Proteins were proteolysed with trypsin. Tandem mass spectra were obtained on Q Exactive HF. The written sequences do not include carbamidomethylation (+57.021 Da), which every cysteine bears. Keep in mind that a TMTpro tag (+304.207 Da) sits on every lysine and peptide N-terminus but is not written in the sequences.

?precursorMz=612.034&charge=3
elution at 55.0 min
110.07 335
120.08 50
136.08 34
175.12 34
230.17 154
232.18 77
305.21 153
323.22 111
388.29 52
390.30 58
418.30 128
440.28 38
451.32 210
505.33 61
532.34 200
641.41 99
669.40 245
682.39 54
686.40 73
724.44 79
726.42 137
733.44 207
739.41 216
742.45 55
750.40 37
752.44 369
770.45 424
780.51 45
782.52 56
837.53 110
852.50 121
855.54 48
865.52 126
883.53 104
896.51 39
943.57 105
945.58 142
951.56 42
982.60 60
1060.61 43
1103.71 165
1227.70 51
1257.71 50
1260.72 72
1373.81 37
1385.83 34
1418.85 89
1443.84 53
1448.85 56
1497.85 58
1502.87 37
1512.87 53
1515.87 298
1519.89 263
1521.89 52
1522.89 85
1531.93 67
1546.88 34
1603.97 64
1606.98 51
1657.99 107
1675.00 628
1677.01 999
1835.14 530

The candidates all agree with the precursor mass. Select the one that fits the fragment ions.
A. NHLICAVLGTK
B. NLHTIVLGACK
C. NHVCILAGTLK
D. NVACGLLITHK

NLHTIVLGACK, candidate B. Matched b and y ions by option: 2 for A, 10 for B, 1 for C and 1 for D.

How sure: highly likely, 90%
Lower-ranked matches: LNHTIVLGACK, less likely, 10%
Labelled peaks for the first candidate: {"y1": 451.32, "y3": 682.39, "y4": 739.41, "y5": 852.50, "y6": 951.56, "b2": 532.34, "b3": 669.40, "b4": 770.45, "b5": 883.53, "b6": 982.60, "b4-H2O": 752.44, "b5-H2O": 865.52, "a3": 641.41, "a4": 742.45, "a5": 855.54, "Imm-H": 110.07, "whole tag": 305.21}